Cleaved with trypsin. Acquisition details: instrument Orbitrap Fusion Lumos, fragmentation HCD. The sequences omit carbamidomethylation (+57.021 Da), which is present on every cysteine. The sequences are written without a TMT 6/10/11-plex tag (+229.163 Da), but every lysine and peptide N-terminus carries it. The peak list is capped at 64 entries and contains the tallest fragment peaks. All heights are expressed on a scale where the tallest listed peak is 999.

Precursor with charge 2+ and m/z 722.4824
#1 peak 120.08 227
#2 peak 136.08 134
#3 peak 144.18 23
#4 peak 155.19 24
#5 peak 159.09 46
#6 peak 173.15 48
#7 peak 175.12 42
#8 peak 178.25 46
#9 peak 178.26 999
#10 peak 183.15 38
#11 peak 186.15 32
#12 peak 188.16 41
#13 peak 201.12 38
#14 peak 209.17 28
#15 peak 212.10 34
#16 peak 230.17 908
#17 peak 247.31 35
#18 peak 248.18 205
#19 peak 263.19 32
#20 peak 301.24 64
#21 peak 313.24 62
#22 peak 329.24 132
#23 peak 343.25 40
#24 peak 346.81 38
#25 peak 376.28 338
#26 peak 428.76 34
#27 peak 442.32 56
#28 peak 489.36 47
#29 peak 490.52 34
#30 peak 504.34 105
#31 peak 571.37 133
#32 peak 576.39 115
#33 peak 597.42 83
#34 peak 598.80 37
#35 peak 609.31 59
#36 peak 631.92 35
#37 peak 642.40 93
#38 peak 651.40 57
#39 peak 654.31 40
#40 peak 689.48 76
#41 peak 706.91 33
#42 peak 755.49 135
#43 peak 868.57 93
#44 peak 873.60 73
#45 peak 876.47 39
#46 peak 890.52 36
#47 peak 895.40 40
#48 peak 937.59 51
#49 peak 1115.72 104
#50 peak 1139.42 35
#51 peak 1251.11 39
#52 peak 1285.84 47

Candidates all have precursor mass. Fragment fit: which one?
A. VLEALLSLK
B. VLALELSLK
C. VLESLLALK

A
How many b and y ions does each candidate match? 12 for A, 9 for B and 7 for C.

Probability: 99%
Assignments: y1 376.28, y2 489.36, y3 576.39, y4 689.48, y6 873.60, y8 1115.72, b1 329.24, b2 442.32, b3 571.37, b4 642.40, b5 755.49, b6 868.57, b7-H2O 937.59, a1 301.24, intact tag 230.17